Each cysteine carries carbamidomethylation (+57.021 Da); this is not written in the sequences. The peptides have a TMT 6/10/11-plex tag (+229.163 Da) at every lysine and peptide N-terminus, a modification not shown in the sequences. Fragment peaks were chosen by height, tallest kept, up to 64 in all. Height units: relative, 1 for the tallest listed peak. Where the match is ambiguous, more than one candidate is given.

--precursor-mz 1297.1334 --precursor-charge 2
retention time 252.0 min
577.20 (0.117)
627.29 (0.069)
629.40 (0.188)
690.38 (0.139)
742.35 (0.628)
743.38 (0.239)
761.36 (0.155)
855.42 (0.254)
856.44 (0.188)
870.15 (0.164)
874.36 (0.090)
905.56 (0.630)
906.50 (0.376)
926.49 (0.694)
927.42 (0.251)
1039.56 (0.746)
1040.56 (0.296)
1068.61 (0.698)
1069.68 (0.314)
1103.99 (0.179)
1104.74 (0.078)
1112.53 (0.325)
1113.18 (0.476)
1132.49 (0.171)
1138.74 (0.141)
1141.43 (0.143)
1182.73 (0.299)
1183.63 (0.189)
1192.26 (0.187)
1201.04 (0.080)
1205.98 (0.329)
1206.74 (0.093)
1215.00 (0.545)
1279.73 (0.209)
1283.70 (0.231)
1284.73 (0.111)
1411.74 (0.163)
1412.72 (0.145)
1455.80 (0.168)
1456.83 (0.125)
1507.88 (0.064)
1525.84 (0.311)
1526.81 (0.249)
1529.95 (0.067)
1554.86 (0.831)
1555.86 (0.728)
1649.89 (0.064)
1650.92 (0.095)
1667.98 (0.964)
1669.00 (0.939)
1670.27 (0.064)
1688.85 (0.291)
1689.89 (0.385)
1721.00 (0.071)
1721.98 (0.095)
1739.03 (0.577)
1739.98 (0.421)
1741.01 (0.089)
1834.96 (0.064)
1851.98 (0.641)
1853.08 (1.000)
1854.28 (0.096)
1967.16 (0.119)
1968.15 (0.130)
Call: QVGDLYYNTGDVLALDQEGFF
Certainty: 99%
Other contenders: -
Mods: only the fixed ones
Share of listed intensity explained: 71%
Bond coverage: 12 of 20
Source protein: Long-chain fatty acid transport protein 5 (Slc27a5, Q9ES38)
Residues: 525-545
Taxon: Rattus norvegicus
Peptide ends: one end was not made by the enzyme
Annotation:
  627.29 y5
  629.40 b4
  742.35 y6
  743.38 y6 isotope
  855.42 y7
  905.56 b6
  906.50 b6 isotope
  926.49 y8
  927.42 y8 isotope
  1039.56 y9
  1040.56 y9 isotope
  1068.61 b7
  1069.68 b7 isotope
  1138.74 y10
  1182.73 b8
  1183.63 b8 isotope
  1283.70 b9
  1284.73 b9 isotope
  1411.74 y13
  1412.72 y13 isotope
  1455.80 b11
  1456.83 b11 isotope
  1507.88 y14-H2O
  1525.84 y14
  1526.81 y14 isotope
  1554.86 b12
  1555.86 b12 isotope
  1649.89 b13-H2O
  1650.92 b13-NH3
  1667.98 b13
  1669.00 b13 isotope
  1688.85 y15
  1721.00 b14-H2O
  1721.98 b14-NH3
  1739.03 b14
  1739.98 b14 isotope
  1851.98 y16
  1967.16 b16
  1968.15 b16 isotope

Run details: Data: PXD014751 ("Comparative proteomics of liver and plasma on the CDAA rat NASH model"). Biological source: Rattus norvegicus. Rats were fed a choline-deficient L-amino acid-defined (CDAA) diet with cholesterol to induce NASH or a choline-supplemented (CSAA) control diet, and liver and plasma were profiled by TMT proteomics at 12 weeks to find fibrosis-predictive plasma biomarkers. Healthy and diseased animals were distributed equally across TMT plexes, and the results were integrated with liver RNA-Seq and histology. Conditions of this sample: strain: Han Wistar (RjHan:WI); time: 12 weeks on diet; diet: CDAA and CSAA animals mixed in one TMT plex. The peptides come from proteins digested with trypsin. Instrument: Orbitrap Fusion Lumos (fragmentation by CID). Fragment tolerance: 0.5 m/z.